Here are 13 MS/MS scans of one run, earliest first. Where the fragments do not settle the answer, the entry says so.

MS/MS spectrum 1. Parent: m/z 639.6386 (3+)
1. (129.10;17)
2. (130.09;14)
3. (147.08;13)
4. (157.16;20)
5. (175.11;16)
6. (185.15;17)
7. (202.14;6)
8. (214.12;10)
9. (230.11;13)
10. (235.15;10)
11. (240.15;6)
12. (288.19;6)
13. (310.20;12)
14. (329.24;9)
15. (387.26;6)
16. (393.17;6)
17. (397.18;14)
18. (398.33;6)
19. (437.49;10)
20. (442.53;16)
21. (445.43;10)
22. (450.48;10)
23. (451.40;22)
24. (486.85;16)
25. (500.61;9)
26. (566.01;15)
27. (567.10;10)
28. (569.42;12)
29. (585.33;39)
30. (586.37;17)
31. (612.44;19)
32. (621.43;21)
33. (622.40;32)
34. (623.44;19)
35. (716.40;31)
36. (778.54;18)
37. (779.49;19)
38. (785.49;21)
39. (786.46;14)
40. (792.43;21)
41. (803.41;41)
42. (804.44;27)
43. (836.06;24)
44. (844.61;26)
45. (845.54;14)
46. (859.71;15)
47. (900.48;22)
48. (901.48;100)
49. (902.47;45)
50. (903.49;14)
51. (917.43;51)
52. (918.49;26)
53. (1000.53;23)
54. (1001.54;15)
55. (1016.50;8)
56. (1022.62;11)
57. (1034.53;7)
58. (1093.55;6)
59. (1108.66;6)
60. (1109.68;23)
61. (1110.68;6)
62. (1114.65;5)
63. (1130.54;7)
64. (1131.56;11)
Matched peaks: 147.08 [y1 +K], 310.20 [y2 +Y], 397.18 [y3 +S], 585.33 [y5 +ST], 716.40 [y6 +M], 803.41 [y7 +S], 917.43 [y8 +N], 1016.50 [y9 +V], 844.61 [y15^2], 230.11 [b2 +TQ], 901.48 [b8], 451.40 [b8^2], 1000.53 [b9 +V], 1114.65 [b10 +N], 129.10 [y1-H2O], 202.14 [a2], 586.37 [y5 isotope], 902.47 [b8 isotope], 918.49 [y8 isotope], 1001.54 [b9 isotope]
Suggested sequence: TQTRLDGEVNSMSTSYK
Chance of being right: 0.99
Formula: C78H129N23O31S; From protein: Ankyrin repeat and KH domain containing 1 (Ankhd1, E9PUR0); Residues: 1647-1663; Stretches of unproven order: T1-Q2, T3-E8, S13-T14

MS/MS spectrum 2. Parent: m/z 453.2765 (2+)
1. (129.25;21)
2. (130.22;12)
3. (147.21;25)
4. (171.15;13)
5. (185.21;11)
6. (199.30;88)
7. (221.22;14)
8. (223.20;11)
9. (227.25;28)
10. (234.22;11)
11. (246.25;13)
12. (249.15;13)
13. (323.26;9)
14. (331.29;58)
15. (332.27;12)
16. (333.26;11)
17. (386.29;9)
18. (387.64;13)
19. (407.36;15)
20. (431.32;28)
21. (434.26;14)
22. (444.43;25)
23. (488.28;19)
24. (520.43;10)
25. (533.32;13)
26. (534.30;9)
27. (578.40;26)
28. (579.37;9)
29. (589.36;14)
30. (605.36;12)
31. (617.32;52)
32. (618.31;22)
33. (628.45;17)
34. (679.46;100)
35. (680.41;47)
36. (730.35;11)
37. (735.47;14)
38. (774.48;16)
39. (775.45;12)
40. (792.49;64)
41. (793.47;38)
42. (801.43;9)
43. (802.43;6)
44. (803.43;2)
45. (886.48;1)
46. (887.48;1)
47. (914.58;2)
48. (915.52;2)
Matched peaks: 147.21 [y1 +K], 246.25 [y2 +V], 431.32 [y4 +GQ], 578.40 [y5 +F], 679.46 [y6 +T], 792.49 [y7 +L], 227.25 [b2 +IL], 129.25 [y1-H2O], 331.29 [y6-H2O^2], 774.48 [y7-H2O], 199.30 [a2], 444.43 [precursor-H2O^2], 579.37 [y5 isotope], 680.41 [y6 isotope], 793.47 [y7 isotope]
Suggested sequence: ILTFGQVK
Chance of being right: 0.85
Formula: C43H72N10O11; Stretches of unproven order: G5-Q6

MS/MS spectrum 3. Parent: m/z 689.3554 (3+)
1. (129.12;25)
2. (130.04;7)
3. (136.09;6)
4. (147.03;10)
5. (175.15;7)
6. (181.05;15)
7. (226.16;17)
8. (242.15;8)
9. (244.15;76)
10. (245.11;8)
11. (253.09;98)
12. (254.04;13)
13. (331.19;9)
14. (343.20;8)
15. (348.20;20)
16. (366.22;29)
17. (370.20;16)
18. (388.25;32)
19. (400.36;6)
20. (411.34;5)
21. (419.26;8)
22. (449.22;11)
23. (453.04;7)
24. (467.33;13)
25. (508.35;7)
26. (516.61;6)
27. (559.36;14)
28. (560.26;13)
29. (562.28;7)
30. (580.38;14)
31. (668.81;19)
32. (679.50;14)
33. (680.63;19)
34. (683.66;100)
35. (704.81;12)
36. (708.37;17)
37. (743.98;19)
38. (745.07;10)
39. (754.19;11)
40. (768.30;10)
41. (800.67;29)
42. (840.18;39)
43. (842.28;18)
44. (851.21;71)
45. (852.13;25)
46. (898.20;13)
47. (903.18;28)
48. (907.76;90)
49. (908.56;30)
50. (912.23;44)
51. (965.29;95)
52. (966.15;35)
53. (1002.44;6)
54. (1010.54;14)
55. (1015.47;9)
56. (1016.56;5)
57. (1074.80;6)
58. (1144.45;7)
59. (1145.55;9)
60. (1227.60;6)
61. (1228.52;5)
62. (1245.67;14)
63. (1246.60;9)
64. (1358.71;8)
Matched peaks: 147.03 [y1 +K], 244.15 [y2 +P], 331.19 [y3 +S], 388.25 [y4 +G], 560.26 [y6 +GD], 1015.47 [y10], 508.35 [y10^2], 1144.45 [y11 +E], 1245.67 [y12 +T], 1358.71 [y13 +L], 743.98 [y14^2 +Q], 800.67 [y15^2 +L], 851.21 [y16^2 +T], 907.76 [y17^2 +I], 965.29 [y18^2 +D], 253.09 [b2 +HD], 366.22 [b3 +I], 467.33 [b4 +T], 580.38 [b5 +L], 708.37 [b6 +Q], 411.34 [b7^2 +L], 704.81 [b12^2], 754.19 [b13^2 +V], 840.18 [b15^2 +GD], 912.23 [b17^2 +GS], 129.12 [y1-H2O], 226.16 [y2-H2O], 370.20 [y4-H2O], 1227.60 [y12-H2O], 348.20 [b3-H2O], 449.22 [b4-H2O], 903.18 [b17-H2O^2], 683.66 [precursor-H2O^3], 1016.56 [y10 isotope], 1228.52 [y12-H2O isotope], 1246.60 [y12 isotope]
Suggested sequence: HDITLQLTEAERVGDGSPK
Chance of being right: 0.99
Formula: C87H144N26O32; Stretches of unproven order: A10-R12, G14-D15

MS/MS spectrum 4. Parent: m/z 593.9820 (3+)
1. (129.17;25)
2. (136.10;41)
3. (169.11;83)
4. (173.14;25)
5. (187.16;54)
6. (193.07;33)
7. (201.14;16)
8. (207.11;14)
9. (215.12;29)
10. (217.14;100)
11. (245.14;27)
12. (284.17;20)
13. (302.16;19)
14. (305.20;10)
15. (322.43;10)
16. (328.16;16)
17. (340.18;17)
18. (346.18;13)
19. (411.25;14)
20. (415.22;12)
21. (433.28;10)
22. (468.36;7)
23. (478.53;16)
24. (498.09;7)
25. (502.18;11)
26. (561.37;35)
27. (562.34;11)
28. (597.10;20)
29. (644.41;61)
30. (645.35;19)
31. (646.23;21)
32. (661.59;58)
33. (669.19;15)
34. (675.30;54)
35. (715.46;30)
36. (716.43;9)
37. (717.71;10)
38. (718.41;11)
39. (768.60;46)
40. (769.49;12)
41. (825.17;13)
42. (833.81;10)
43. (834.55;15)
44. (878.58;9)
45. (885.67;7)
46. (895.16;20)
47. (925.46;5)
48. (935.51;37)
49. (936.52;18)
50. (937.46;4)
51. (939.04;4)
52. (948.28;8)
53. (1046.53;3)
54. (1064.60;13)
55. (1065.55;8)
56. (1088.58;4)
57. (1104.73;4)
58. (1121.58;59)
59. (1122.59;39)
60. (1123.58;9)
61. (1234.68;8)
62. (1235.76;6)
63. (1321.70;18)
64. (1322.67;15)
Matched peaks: 305.20 [y3 +ASK], 433.28 [y4 +K], 644.41 [y6 +PN], 715.46 [y7 +A], 878.58 [y8 +Y], 935.51 [y9 +G], 468.36 [y9^2], 1064.60 [y10 +E], 1121.58 [y11 +G], 561.37 [y11^2], 1234.68 [y12 +I], 1321.70 [y13 +S], 661.59 [y13^2], 717.71 [y14^2 +I], 768.60 [y15^2 +T], 833.81 [y16^2 +M], 245.14 [b2 +IM], 346.18 [b3 +T], 129.17 [y1-H2O], 1046.53 [y10-H2O], 825.17 [y16-H2O^2], 328.16 [b3-H2O], 217.14 [a2], 136.10 [imm Y], 645.35 [y6 isotope], 936.52 [y9 isotope], 1122.59 [y11 isotope], 1235.76 [y12 isotope], 1322.67 [y13 isotope]
Suggested sequence: IMTISIGEGYAPNKASK
Chance of being right: 0.99
Formula: C78H130N20O25S; From protein: Plakophilin-2 (Pkp2, Q9CQ73); Residues: 736-752; Stretches of unproven order: P12-N13, A15-K17

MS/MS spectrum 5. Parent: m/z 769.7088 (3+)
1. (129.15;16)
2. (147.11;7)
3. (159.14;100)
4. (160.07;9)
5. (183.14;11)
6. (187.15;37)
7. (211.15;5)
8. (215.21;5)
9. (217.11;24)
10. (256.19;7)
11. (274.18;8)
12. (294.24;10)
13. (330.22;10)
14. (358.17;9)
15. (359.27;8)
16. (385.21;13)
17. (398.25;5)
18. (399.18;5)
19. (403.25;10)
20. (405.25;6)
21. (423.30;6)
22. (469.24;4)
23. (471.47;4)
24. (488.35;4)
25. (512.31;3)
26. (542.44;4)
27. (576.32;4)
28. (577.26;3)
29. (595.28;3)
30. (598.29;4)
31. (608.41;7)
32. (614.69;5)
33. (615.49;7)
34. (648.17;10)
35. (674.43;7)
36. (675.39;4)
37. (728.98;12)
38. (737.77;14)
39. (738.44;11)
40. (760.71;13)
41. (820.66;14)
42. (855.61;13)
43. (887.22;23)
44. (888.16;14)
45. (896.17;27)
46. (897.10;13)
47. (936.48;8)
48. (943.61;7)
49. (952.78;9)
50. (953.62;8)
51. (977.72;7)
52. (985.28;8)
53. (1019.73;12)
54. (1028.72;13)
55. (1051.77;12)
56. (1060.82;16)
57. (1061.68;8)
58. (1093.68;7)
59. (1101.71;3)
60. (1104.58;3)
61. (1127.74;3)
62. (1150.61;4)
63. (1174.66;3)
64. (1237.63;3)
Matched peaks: no assignments
Suggested sequence: no reliable match

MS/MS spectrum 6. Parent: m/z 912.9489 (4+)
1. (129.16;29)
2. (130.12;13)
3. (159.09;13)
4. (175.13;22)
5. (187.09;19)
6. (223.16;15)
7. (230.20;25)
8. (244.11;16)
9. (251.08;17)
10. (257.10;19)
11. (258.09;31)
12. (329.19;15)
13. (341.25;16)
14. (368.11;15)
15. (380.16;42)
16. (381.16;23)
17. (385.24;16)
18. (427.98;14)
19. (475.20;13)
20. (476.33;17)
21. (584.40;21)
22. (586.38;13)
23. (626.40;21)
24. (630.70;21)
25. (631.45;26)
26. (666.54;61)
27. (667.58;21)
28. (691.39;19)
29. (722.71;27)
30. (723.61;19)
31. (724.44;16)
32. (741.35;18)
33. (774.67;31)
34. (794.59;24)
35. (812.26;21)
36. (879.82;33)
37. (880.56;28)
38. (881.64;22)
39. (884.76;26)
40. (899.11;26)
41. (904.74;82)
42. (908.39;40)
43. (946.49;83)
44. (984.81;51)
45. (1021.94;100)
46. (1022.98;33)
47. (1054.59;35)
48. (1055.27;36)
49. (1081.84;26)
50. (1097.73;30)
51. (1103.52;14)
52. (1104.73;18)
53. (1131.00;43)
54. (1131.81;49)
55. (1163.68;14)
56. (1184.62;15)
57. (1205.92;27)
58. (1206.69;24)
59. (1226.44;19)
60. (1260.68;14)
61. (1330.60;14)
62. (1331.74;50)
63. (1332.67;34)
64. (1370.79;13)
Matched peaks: no assignments
Suggested sequence: no peptide assigned

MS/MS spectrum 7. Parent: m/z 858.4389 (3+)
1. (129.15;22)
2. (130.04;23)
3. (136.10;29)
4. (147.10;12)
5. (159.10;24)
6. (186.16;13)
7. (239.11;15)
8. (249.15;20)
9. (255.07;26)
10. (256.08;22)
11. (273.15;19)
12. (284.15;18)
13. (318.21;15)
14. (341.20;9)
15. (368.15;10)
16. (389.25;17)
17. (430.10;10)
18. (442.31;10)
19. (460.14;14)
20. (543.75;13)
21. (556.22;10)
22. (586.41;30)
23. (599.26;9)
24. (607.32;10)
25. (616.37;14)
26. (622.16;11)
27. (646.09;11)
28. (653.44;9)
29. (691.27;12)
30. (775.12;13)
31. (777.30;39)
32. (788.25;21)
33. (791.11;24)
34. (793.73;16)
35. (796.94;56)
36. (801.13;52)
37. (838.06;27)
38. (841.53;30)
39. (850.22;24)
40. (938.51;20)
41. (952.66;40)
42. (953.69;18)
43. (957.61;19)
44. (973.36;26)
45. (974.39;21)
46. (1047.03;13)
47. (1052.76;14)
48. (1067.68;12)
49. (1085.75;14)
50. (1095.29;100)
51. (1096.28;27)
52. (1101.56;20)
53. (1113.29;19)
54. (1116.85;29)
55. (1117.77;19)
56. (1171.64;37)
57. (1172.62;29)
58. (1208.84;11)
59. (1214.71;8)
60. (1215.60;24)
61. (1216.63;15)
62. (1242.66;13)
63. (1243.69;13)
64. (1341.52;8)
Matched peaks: no assignments
Suggested sequence: no confident match

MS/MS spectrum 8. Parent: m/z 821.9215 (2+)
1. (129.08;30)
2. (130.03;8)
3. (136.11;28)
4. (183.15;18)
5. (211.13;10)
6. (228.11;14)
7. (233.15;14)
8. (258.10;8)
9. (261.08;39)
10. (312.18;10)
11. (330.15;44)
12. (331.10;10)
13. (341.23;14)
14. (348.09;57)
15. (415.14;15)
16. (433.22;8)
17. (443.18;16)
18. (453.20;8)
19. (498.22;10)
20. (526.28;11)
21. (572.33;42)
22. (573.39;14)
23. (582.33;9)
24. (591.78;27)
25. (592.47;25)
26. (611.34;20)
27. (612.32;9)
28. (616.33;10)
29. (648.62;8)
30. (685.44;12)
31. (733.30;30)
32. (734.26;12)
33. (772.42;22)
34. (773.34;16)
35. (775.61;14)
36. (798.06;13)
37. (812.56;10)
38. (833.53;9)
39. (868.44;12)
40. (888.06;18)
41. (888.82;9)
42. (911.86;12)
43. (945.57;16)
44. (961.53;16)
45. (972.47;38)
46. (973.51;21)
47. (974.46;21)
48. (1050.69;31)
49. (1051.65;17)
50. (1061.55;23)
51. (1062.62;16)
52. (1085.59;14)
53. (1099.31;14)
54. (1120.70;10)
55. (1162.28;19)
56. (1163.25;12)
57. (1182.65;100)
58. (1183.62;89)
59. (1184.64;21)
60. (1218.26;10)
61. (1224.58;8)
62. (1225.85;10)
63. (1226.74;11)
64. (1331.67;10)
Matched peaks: 572.33 [y5], 685.44 [y6 +L], 972.47 [y9 +GDD], 1085.59 [y10 +L], 1182.65 [y11 +P], 591.78 [y11^2], 648.62 [y12^2 +L], 261.08 [b2 +ME], 348.09 [b3 +S], 129.08 [y1-H2O], 258.10 [y2-NH3], 330.15 [b3-H2O], 443.18 [b4-H2O], 233.15 [a2], 433.22 [a4], 573.39 [y5 isotope], 973.51 [y9 isotope], 1183.62 [y11 isotope]
Suggested sequence: MESLPLGDDLPSLQK
Chance of being right: 0.99
Formula: C71H119N17O25S; From protein: Utrophin (Utrn, E9Q6R7); Residues: 444-458; Stretches of unproven order: M1-E2, G7-D9, P11-K15

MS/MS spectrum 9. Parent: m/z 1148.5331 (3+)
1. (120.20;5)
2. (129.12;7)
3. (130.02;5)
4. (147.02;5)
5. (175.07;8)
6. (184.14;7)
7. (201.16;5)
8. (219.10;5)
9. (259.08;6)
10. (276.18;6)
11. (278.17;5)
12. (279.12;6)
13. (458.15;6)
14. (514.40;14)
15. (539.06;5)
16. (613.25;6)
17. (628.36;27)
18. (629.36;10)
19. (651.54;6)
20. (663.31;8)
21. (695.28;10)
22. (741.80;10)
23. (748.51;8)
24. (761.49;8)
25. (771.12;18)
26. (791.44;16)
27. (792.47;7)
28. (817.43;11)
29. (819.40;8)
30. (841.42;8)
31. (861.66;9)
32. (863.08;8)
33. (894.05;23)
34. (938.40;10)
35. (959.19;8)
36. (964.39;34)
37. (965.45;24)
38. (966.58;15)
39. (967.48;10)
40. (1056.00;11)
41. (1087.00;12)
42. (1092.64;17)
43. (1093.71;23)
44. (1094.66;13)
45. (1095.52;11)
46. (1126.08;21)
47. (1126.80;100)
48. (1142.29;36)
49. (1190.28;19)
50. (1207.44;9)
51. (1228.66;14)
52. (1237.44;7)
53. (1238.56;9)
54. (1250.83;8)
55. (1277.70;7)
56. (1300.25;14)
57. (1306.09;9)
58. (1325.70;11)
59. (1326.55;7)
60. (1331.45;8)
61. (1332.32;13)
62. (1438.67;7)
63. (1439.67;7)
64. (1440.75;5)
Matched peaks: no assignments
Suggested sequence: unidentified

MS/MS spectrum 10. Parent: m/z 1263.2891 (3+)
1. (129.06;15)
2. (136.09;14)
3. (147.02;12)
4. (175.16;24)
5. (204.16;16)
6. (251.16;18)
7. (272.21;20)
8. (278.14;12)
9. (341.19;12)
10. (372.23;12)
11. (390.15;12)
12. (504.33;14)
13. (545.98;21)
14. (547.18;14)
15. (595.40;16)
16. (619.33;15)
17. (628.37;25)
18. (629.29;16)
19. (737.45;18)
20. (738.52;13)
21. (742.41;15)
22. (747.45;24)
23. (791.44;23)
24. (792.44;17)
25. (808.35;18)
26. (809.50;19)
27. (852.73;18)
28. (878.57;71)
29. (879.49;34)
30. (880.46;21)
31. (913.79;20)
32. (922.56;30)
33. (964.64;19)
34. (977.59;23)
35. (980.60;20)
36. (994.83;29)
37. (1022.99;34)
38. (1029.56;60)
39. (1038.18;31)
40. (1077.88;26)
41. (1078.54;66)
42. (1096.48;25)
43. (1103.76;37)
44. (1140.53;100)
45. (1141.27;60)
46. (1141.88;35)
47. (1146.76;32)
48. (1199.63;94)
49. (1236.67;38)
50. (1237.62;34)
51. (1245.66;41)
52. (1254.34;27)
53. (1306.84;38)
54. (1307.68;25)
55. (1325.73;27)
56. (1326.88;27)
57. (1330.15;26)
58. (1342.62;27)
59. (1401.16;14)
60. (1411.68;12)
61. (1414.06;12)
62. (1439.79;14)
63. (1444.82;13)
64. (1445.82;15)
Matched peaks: no assignments
Suggested sequence: unidentified

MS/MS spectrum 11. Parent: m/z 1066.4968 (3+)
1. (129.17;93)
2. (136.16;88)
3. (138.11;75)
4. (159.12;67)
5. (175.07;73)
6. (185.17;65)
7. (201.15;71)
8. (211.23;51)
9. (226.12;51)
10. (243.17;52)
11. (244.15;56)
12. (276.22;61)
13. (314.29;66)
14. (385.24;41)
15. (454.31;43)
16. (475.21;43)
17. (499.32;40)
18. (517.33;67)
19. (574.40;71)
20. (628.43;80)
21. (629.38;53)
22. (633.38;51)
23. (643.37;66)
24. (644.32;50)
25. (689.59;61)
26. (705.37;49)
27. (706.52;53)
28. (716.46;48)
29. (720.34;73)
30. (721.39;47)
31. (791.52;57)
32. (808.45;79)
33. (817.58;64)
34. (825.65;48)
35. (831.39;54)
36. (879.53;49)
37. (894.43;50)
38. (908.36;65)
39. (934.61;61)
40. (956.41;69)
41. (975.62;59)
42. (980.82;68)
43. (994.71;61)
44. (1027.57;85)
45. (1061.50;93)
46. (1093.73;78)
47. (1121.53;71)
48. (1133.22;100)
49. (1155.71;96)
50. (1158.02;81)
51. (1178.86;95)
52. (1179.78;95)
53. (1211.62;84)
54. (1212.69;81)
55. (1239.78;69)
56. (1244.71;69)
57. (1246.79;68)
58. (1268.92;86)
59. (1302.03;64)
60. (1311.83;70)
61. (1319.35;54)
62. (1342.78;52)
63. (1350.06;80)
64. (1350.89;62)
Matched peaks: no assignments
Suggested sequence: no confident match

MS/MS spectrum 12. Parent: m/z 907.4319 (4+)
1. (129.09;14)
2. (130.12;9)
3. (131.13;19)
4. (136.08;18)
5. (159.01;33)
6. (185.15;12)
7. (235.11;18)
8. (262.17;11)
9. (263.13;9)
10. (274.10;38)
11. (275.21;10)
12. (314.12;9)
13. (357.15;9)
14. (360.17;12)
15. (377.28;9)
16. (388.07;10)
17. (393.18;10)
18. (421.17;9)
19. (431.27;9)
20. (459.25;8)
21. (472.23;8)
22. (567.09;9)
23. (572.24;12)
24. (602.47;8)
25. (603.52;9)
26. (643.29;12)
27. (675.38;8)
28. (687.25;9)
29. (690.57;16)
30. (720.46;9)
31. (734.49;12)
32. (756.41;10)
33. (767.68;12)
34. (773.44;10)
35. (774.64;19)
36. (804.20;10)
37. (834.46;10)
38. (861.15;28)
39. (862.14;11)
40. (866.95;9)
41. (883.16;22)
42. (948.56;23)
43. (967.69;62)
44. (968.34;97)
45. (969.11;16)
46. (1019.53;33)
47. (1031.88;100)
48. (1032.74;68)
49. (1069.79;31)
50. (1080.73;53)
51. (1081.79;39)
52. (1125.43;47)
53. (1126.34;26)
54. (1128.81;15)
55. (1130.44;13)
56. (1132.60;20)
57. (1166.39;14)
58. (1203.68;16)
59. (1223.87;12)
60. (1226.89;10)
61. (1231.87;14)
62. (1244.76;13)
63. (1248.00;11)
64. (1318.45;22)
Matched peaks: 275.21 [y2 +KK], 603.52 [y5 +SQL], 734.49 [y6 +M], 948.56 [y8 +DV], 1019.53 [y9 +A], 1132.60 [y10 +L], 1203.68 [y11 +A], 602.47 [y11^2], 1031.88 [y27^3], 1069.79 [y28^3 +N], 274.10 [b3 +SAD], 421.17 [b4 +F], 1248.00 [b22^2], 129.09 [y1-H2O], 131.13 [a2], 393.18 [a4], 136.08 [imm Y]
Suggested sequence: SADFNPDFVFTEKEGMYDGSWALADVMSQLKK
Chance of being right: 0.90
Formula: C163H240N38O52S2; From protein: Probable ATP-dependent RNA helicase DDX27 (Ddx27, Q921N6); Residues: 48-79; Stretches of unproven order: S1-D3, P6-W21, D25-V26, S28-L30

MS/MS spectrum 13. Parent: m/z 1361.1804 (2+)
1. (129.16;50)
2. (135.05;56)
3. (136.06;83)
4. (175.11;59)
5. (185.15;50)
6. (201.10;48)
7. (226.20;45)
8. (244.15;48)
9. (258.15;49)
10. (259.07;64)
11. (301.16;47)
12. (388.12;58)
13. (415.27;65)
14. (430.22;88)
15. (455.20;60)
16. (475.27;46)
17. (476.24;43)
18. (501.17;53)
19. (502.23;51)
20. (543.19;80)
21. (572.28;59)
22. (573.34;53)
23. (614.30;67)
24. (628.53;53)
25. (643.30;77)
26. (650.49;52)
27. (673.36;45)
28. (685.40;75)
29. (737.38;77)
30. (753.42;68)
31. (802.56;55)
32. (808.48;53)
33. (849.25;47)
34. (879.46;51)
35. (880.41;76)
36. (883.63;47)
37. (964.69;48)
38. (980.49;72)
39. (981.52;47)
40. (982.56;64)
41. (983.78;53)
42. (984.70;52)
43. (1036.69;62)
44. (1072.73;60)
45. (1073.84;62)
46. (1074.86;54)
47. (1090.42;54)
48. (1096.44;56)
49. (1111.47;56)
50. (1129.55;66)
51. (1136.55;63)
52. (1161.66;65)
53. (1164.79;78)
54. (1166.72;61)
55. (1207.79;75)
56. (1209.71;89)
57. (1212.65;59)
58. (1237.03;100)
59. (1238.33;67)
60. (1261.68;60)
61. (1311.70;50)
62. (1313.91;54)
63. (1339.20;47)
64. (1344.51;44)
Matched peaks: no assignments
Suggested sequence: unknown

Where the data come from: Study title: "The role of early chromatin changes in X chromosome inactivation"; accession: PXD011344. Taxon: Mus musculus. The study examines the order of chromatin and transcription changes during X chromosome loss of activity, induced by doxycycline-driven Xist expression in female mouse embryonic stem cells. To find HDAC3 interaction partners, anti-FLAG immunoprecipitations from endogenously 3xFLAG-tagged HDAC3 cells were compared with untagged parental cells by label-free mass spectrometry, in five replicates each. Sample conditions: strain: TX1072 female embryonic stem cell line or derived clone; material: embryonic stem cell nuclear extract; extract: anti-FLAG immunoprecipitation, on-bead digest. The enzyme used for digestion was trypsin. Instrument and fragmentation method: Orbitrap Fusion, HCD. Fragment tolerance: 0.5 m/z.